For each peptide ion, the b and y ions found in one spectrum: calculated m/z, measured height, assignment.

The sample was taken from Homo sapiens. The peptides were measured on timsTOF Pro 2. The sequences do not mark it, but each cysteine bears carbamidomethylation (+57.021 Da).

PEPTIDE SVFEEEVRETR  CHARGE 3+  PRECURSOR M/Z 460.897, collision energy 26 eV
  peak 276.17 85 [y2]
  peak 330.69 60 [y5^2]
  peak 334.18 70 [b3]
  peak 395.21 53 [y6^2]
  peak 405.21 34 [y3]
  peak 459.74 114 [y7^2]
  peak 524.26 182 [y8^2]
  peak 597.79 999 [y9^2]
  peak 647.33 93 [y10^2]
  peak 660.38 63 [y5]
  peak 789.42 19 [y6]

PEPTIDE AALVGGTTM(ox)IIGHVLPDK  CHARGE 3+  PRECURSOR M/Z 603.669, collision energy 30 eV
  peak 256.17 511 [b3]
  peak 355.23 623 [b4]
  peak 359.19 270 [y3]
  peak 472.28 353 [y4]
  peak 570.32 406 [b7]
  peak 670.87 503 [y12^2]
  peak 699.38 323 [y13^2]
  peak 727.89 999 [y14^2]
  peak 765.43 481 [y7]
  peak 777.42 729 [y15^2]
  peak 818.41 75 [b9]
  peak 833.96 466 [y16^2]
  peak 869.48 849 [y17^2]
  peak 878.51 203 [y8]
  peak 991.59 210 [y9]

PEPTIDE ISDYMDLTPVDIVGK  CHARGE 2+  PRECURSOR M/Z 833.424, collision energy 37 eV
  peak 201.12 780 [b2]
  peak 316.15 718 [b3]
  peak 479.21 312 [b4]
  peak 610.25 208 [b5]
  peak 725.28 999 [b6]
  peak 727.43 333 [y7]
  peak 828.48 510 [y8]
  peak 838.37 448 [b7]
  peak 939.41 531 [b8]
  peak 941.57 614 [y9]
  peak 1056.59 395 [y10]
  peak 1187.63 489 [y11]
  peak 1350.70 708 [y12]
  peak 1465.72 104 [y13]

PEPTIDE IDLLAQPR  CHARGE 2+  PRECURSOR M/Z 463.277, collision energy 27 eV
  peak 229.12 381 [b2]
  peak 272.17 267 [y2]
  peak 342.20 47 [b3]
  peak 400.23 296 [y3]
  peak 455.29 241 [b4]
  peak 471.27 821 [y4]
  peak 584.35 914 [y5]
  peak 697.44 580 [y6]
  peak 751.43 42 [b7]
  peak 812.46 999 [y7]

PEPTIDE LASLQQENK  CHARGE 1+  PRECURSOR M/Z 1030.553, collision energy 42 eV
  peak 272.16 195 [b3]
  peak 390.20 41 [y3]
  peak 641.36 63 [b6]
  peak 646.32 108 [y5]
  peak 759.40 92 [y6]
  peak 770.40 51 [b7]
  peak 846.43 175 [y7]
  peak 884.45 45 [b8]
  peak 917.47 999 [y8]

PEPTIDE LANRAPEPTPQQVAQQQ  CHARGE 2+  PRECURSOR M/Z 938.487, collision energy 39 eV
  peak 275.14 661 [y2]
  peak 403.19 573 [y3]
  peak 455.27 309 [b4]
  peak 474.23 345 [y4]
  peak 526.31 485 [b5]
  peak 573.30 375 [y5]
  peak 623.36 287 [b6]
  peak 701.36 433 [y6]
  peak 752.40 999 [b7]
  peak 926.47 426 [y8]
  peak 950.51 727 [b9]
  peak 1124.57 345 [y10]
  peak 1303.68 206 [b12]
  peak 1350.66 95 [y12]
  peak 1402.74 154 [b13]
  peak 1473.78 162 [b14]
  peak 1601.84 228 [b15]

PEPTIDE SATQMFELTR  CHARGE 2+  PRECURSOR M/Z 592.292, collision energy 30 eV
  peak 260.12 140 [b3]
  peak 276.17 419 [y2]
  peak 388.18 114 [b4]
  peak 389.25 172 [y3]
  peak 518.29 212 [y4]
  peak 519.22 140 [b5]
  peak 665.36 278 [y5]
  peak 795.33 135 [b7]
  peak 796.40 999 [y6]
  peak 908.42 106 [b8]
  peak 924.46 517 [y7]
  peak 1025.51 98 [y8]
  peak 1096.55 193 [y9]

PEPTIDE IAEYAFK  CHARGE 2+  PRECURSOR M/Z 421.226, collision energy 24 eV
  peak 294.18 68 [y2]
  peak 314.17 60 [b3]
  peak 365.22 104 [y3]
  peak 528.28 86 [y4]
  peak 657.32 579 [y5]
  peak 728.36 999 [y6]

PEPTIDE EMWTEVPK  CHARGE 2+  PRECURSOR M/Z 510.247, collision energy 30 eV
  peak 244.17 459 [y2]
  peak 261.09 23 [b2]
  peak 343.23 259 [y3]
  peak 447.17 55 [b3]
  peak 472.28 156 [y4]
  peak 548.22 61 [b4]
  peak 573.32 846 [y5]
  peak 677.26 88 [b5]
  peak 759.40 999 [y6]
  peak 776.33 22 [b6]
  peak 873.38 10 [b7]
  peak 890.44 103 [y7]